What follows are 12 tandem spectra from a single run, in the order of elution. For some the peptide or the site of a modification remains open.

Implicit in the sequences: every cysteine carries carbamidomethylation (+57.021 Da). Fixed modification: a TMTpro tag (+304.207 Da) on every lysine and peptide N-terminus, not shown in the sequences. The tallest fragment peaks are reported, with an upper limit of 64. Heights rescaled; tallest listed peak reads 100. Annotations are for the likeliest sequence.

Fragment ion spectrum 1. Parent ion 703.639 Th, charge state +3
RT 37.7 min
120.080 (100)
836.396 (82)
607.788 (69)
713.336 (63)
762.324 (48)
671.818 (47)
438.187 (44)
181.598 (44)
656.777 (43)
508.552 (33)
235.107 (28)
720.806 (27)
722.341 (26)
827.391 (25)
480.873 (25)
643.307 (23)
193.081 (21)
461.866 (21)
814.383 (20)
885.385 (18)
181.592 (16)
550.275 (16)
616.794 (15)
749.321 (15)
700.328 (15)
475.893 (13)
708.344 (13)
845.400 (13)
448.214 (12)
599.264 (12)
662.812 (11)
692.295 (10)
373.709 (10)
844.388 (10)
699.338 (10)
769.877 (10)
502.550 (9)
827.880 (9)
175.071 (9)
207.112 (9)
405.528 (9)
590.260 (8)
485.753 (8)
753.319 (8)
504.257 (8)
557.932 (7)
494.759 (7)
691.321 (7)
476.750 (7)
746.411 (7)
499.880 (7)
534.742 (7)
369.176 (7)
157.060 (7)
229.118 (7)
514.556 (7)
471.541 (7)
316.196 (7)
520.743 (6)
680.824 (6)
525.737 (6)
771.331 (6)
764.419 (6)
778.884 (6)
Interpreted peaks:
193.081: y2 +SS
844.388: b4
534.742: b6^2+ +SH
599.264: b7^2+ +E
656.777: b8^2+ +D
692.295: b9^2+ +A
720.806: b10^2+ +G
771.331: b11^2+ +T
827.880: b12^2+ +L
885.385: b13^2+ +D
175.071: y2-18
316.196: b3-98^2+
746.411: b4-98
373.709: b4-98^2+
485.753: b6-98^2+
525.737: b6-18^2+
550.275: b7-98^2+
590.260: b7-18^2+
607.788: b8-98^2+
643.307: b9-98^2+
671.818: b10-98^2+
722.341: b11-98^2+
762.324: b11-18^2+
778.884: b12-98^2+
836.396: b13-98^2+
207.112: int(FS-28)
229.118: int(LD)
235.107: int(FS)
120.080: Imm-F
Putative IDs:
1. RTS[Phospho]DSHEDAGTLDFSS (confidence 0.55)
2. RT[Phospho]SDSHEDAGTLDFSS (confidence 0.40)
The peaks do not settle the modification site.

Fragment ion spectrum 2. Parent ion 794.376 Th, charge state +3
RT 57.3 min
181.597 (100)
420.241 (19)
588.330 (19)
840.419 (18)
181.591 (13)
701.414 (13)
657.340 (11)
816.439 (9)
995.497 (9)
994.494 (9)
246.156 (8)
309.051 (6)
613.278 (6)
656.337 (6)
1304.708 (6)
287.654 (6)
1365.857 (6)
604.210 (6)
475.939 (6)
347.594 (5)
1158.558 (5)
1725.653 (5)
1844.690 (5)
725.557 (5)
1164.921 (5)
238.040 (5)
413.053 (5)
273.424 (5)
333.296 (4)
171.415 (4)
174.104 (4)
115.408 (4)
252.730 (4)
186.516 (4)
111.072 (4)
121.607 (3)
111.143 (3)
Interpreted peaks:
246.156: y2 +AR
656.337: y6
840.419: y8 +PS
420.241: b1 +D
588.330: b3 +PA
701.414: b4 +L
816.439: b5 +D
994.494: y10-18
1158.558: b9-98
995.497: y10-18 M+1
Putative IDs:
1. DPALDT[Phospho]N[Deamidated]GSLATPSPSPEAR (confidence 0.85)
2. anything else (confidence 0.15)
Formula: C91[13C]7H159N24[15N]2O40P

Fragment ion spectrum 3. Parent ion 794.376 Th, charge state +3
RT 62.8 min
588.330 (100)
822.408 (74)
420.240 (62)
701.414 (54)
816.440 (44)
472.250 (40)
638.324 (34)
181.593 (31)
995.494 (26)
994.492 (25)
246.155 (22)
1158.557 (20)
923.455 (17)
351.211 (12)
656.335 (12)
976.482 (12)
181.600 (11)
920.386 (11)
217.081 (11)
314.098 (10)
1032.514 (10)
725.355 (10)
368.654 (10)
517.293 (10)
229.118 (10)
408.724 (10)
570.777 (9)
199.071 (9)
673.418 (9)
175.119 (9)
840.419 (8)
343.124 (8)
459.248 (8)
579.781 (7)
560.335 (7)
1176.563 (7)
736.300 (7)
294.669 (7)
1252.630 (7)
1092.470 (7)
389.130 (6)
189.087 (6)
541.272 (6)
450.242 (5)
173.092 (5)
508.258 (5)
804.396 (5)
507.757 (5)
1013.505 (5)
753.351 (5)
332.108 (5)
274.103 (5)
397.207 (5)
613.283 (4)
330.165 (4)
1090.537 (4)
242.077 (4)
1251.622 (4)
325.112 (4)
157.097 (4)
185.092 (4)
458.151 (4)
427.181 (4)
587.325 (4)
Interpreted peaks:
175.119: y1 +R
246.155: y2 +A
472.250: y4 +PE
736.300: y6 +PS[Phospho]
368.654: y6^2+
920.386: y8 +PS
1092.470: y10 +AT
420.240: b1 +D
517.293: b2 +P
588.330: b3 +A
701.414: b4 +L
816.440: b5 +D
1032.514: b7 +TN[Deamidated]
1176.563: b9 +GS
541.272: y5-98
638.324: y6-98
725.355: y7-98
822.408: y8-98
923.455: y9-98
994.492: y10-98
1251.622: y13-98
1158.557: b9-18
560.335: a3
673.418: a4
157.097: int(PS-28)
173.092: int(AT)
185.092: int(PS)
189.087: int(DT-28)
199.071: int(DT-18)
217.081: int(DT)
229.118: int(LD)
274.103: int(TN[Deamidated]G)
314.098: int(DTN[Deamidated]-18)
330.165: int(LDT)
332.108: int(DTN[Deamidated])
389.130: int(DTN[Deamidated]G)
397.207: int(PALD)
613.283: int(PALDTN[Deamidated])
995.494: y10-98 M+1
1252.630: y13-98 M+1
Putative IDs:
1. DPALDTN[Deamidated]GSLATPSPS[Phospho]PEAR (confidence 0.90)
Formula: C91[13C]7H159N24[15N]2O40P

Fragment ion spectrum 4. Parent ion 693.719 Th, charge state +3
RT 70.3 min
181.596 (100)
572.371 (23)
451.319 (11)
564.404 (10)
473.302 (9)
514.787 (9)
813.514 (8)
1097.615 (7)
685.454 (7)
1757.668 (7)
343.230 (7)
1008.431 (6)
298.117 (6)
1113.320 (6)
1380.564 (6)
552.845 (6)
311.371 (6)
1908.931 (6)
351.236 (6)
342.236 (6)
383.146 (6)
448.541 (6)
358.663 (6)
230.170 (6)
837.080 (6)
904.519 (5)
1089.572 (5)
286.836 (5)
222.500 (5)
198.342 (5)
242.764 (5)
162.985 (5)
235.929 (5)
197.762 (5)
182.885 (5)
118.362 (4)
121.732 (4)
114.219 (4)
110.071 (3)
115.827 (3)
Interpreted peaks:
451.319: y1 +K
564.404: y2 +I
351.236: y3^2+ +H
473.302: b2 +PA
572.371: b3 +V
685.454: b4 +I
813.514: b5 +Q
1097.615: y7-98
110.071: Imm-H
Putative IDs:
1. PAVIQAPS[Phospho]ETHIK (confidence 0.50)
2. PAVIQAPSET[Phospho]HIK (confidence 0.45)
The peaks do not settle the modification site.

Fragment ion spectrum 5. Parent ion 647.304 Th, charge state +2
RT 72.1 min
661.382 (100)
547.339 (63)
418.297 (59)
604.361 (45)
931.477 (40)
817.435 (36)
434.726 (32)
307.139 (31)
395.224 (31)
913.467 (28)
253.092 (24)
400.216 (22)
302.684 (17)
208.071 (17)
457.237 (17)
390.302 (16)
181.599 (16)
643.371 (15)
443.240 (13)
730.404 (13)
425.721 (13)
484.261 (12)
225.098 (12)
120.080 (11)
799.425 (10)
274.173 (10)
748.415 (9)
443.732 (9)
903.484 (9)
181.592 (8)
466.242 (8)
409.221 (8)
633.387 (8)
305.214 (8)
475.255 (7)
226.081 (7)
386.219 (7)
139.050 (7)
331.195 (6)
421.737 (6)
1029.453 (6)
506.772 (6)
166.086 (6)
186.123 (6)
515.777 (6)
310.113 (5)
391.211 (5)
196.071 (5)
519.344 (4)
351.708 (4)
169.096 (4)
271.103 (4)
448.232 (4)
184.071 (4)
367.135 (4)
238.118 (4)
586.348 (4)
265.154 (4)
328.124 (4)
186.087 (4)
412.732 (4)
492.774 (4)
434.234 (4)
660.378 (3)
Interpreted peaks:
166.086: y1 +F
265.154: y2 +V
418.297: b1 +I
547.339: b2 +E
604.361: b3 +G
661.382: b4 +G
748.415: b5 +S
1029.453: b7 +S[Phospho]N
586.348: b3-18
643.371: b4-18
730.404: b5-18
817.435: b6-98
931.477: b7-98
390.302: a1
519.344: a2
633.387: a4
120.080: Imm-F
305.214: whole tag
Putative IDs:
1. IEGGSS[Phospho]NVF (confidence 0.90)
2. IEGGS[Phospho]SNVF (confidence 0.05)
The peaks do not settle the modification site.
Formula: C47[13C]7H86N11[15N]2O21P

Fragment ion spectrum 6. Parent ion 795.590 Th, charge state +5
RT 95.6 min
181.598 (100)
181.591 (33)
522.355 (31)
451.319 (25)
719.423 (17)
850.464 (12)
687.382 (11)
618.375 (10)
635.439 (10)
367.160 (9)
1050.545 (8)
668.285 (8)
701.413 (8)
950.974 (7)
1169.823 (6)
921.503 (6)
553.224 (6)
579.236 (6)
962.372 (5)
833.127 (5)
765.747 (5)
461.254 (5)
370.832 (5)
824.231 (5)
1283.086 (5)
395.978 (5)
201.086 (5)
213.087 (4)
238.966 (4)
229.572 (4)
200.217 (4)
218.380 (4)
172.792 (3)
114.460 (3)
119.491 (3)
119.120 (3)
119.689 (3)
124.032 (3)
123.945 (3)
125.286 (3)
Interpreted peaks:
451.319: y1 +K
522.355: y2 +A
635.439: y3 +L
687.382: y11^2+
618.375: b3 +ALE
719.423: b4 +T
850.464: b5 +M
921.503: b6 +A
1050.545: b7 +E
701.413: b4-18
367.160: int(PGPD)
Putative IDs:
1. ALETMAEQTTDVVHS[Phospho]PSTDTTPGPDTEAALAK picked at isotope +1 (confidence 0.40)
2. ALETMAEQTTDVVHSPSTDTT[Phospho]PGPDTEAALAK picked at isotope +1 (confidence 0.20)
3. ALETMAEQTTDVVHSPS[Phospho]TDTTPGPDTEAALAK picked at isotope +1 (confidence 0.10)
4. ALETMAEQT[Phospho]TDVVHSPSTDTTPGPDTEAALAK picked at isotope +1 (confidence 0.05)
5. anything else (confidence 0.25)
The peaks do not settle the modification site.

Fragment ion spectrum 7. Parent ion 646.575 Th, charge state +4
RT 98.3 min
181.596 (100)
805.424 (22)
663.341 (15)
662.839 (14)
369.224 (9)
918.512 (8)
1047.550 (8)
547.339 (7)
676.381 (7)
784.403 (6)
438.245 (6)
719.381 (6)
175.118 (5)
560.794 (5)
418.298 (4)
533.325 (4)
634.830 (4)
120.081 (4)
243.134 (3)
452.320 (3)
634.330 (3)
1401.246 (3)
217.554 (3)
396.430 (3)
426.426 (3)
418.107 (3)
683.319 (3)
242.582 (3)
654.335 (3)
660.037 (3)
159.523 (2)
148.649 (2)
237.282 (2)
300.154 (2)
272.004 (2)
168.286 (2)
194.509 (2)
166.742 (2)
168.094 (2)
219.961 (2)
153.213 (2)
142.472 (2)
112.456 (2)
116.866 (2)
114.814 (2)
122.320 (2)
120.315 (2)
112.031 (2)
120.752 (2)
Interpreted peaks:
175.118: y1 +R
369.224: y3 +PP
683.319: y12^2+
418.298: b1 +L
547.339: b2 +E
676.381: b3 +E
805.424: b4 +E
918.512: b5 +L
1047.550: b6 +E
438.245: y4-98
560.794: y11-98^2+
634.330: y12-98^2+
662.839: y13-98^2+
719.381: y14-98^2+
300.154: int(ELG)
120.081: Imm-F
634.830: y12-98^2+ M+1
663.341: y13-98^2+ M+1
Putative IDs:
1. LEEELELGFSASPPSRS[Phospho]PPR picked at isotope +1 (confidence 0.80)
2. LEEELELGFSASPPS[Phospho]RSPPR picked at isotope +1 (confidence 0.15)
The peaks do not settle the modification site.

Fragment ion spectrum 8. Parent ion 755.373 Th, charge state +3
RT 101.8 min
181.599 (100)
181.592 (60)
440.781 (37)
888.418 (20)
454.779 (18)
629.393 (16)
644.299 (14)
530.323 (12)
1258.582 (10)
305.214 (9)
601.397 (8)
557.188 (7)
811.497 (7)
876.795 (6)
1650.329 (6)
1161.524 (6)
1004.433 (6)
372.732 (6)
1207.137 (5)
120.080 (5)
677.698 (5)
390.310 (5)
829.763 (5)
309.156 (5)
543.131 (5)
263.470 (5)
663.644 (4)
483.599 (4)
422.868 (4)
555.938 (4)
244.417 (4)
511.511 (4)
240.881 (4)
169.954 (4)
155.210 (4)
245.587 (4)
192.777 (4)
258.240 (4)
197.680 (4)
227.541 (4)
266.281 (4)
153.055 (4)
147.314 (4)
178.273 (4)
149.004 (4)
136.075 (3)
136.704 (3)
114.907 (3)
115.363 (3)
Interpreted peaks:
644.299: y5
888.418: y7 +PF
1161.524: y9 +CL
1258.582: y10 +P
530.323: b2 +PQ
629.393: b3 +V
811.497: b5-98
601.397: a3
120.080: Imm-F
305.214: whole tag
Putative IDs:
1. PQVLS[Phospho]PPCLPFPQEDR (confidence 0.90)
Formula: C92[13C]7H156N23[15N]2O31PS

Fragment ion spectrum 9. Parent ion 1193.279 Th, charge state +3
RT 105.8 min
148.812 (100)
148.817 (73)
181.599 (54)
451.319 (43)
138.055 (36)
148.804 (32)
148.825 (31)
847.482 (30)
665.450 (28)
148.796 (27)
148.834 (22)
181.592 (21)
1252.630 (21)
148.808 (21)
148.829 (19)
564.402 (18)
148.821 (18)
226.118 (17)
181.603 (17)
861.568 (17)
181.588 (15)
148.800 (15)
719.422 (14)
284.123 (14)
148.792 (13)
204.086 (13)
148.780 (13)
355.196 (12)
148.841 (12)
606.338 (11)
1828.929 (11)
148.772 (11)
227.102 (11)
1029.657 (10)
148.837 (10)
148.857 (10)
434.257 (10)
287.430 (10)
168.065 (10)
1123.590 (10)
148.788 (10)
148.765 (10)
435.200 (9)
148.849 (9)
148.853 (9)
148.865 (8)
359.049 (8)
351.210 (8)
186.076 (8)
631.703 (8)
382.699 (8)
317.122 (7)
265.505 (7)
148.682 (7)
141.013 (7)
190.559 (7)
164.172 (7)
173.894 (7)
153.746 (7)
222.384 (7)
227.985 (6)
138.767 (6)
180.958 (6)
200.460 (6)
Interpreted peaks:
451.319: y1 +K
564.402: y2 +I
665.450: y3 +T
861.568: y5 +PV
434.257: b1 +E
606.338: b3 +AT
719.422: b4 +L
847.482: b5 +Q
1123.590: b7 +FE
1252.630: b8 +E
1029.657: y7-98
226.118: int(PGA)
284.123: int(PEG)
Putative IDs:
1. EATLQFEEPEGVFPGASSAAQVS[Phospho]PVTIK (confidence 0.90)
Formula: C145[13C]14H252N33[15N]4O53P

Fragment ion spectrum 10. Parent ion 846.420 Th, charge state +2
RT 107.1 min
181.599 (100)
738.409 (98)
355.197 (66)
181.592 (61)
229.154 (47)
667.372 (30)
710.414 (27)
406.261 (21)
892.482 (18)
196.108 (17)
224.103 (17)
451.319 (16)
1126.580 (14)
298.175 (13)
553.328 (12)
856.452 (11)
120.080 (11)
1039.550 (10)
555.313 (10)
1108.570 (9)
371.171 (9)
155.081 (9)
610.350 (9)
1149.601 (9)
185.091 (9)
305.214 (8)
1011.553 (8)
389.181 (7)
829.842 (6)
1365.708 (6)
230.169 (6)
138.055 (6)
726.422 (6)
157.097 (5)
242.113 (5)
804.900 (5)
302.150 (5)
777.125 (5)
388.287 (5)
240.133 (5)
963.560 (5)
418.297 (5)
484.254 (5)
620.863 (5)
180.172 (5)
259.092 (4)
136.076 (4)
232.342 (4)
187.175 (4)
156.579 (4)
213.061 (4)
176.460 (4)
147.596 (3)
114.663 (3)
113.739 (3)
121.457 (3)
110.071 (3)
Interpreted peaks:
229.154: y2 +PL
406.261: b1 +T
553.328: b2 +F
610.350: b3 +G
667.372: b4 +G
738.409: b5 +A
892.482: b7 +PG
1039.550: b8 +F
1126.580: b9 +S
298.175: y3-98
355.197: y4-98
555.313: y6-98
856.452: y9-98
1108.570: b9-18
1365.708: b12-98
710.414: a5
1011.553: a8
155.081: int(PG)
302.150: int(PGF)
389.181: int(PGFS)
120.080: Imm-F
305.214: whole tag
Putative IDs:
1. TFGGAPGFSLGS[Phospho]PL (confidence 0.99)
Formula: C69[13C]7H116N15[15N]2O24P

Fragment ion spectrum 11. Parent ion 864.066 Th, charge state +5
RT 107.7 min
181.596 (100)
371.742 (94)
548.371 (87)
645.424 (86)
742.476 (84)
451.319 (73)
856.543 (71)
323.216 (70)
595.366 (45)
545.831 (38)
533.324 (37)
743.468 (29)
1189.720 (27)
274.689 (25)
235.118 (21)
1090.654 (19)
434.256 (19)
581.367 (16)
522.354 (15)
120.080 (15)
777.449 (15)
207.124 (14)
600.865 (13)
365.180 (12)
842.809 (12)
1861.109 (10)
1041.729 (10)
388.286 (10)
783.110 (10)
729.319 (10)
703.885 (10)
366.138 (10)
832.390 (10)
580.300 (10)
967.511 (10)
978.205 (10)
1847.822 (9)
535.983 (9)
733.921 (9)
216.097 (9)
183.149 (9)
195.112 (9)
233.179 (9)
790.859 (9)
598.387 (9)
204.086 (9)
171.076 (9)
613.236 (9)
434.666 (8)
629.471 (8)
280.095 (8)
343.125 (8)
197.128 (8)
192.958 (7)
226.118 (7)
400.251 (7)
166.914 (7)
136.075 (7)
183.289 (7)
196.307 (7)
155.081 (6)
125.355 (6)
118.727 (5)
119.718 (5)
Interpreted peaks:
451.319: y1 +K
548.371: y2 +P
274.689: y2^2+
645.424: y3 +P
323.216: y3^2+
742.476: y4 +P
371.742: y4^2+
434.256: b1 +E
533.324: b2 +V
856.543: b5 +PLL
1090.654: b7 +PH
545.831: b7^2+
1189.720: b8 +V
595.366: b8^2+
777.449: b12-98^2+
195.112: int(PP)
197.128: int(VP)
207.124: int(PH-28)
216.097: int(SGA)
235.118: int(PH)
Putative IDs:
1. EVPLLPHVPPTS[Phospho]PPKSPVSDTLSGALTS[Phospho]PPPK picked at isotope +1 (confidence 0.30)
2. EVPLLPHVPPTS[Phospho]PPKS[Phospho]PVSDTLSGALTSPPPK picked at isotope +1 (confidence 0.25)
3. EVPLLPHVPPTS[Phospho]PPKSPVSDTLS[Phospho]GALTSPPPK picked at isotope +1 (confidence 0.05)
4. EVPLLPHVPPTS[Phospho]PPKSPVS[Phospho]DTLSGALTSPPPK picked at isotope +1 (confidence 0.05)
5. anything else (confidence 0.35)
The peaks do not settle the modification site.

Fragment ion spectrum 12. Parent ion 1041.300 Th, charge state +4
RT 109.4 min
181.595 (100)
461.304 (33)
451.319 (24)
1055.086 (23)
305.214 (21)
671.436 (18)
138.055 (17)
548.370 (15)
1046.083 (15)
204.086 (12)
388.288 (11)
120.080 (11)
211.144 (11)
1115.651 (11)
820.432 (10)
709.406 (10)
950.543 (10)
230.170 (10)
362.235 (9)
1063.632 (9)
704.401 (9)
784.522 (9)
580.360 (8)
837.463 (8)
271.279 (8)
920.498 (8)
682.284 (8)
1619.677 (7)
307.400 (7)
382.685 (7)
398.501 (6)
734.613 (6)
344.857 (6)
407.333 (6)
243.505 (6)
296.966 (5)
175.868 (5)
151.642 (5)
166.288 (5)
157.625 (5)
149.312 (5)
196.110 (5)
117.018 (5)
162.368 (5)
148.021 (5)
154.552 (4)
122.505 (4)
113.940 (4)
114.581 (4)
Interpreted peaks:
451.319: y1 +K
580.360: y2 +E
709.406: y3 +E
837.463: y4 +Q
950.543: y5 +L
1063.632: y6 +I
362.235: b1 +G
461.304: b2 +V
671.436: b4 +PI
784.522: b5 +I
1055.086: b14^2+
820.432: y4-17
1046.083: b14-18^2+
120.080: Imm-F
305.214: whole tag
Putative IDs:
1. GVPIIFADELDDSKPPPS[Phospho]SSM[Oxidation]PLILQEEK picked at isotope +1 (confidence 0.25)
2. GVPIIFADELDDSKPPPSSS[Phospho]M[Oxidation]PLILQEEK picked at isotope +1 (confidence 0.25)
3. GVPIIFADELDDSKPPPSS[Phospho]SM[Oxidation]PLILQEEK picked at isotope +1 (confidence 0.25)
4. GVPIIFADELDDS[Phospho]KPPPSSSM[Oxidation]PLILQEEK picked at isotope +1 (confidence 0.15)
5. anything else (confidence 0.10)
The peaks do not settle the modification site.

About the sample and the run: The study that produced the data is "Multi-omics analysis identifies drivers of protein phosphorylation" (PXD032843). Organism(s): Mus musculus. Experimental condition: strain: Collaborative Cross strains (mixed in multiplex); material: heart; treatment: fasted 6 hours; extract: Fe-NTA phosphopeptide enrichment; multiplexed samples: male and female mice of 58 Collaborative Cross strains plus pooled reference. Protease used: trypsin. The data were collected using HCD fragmentation.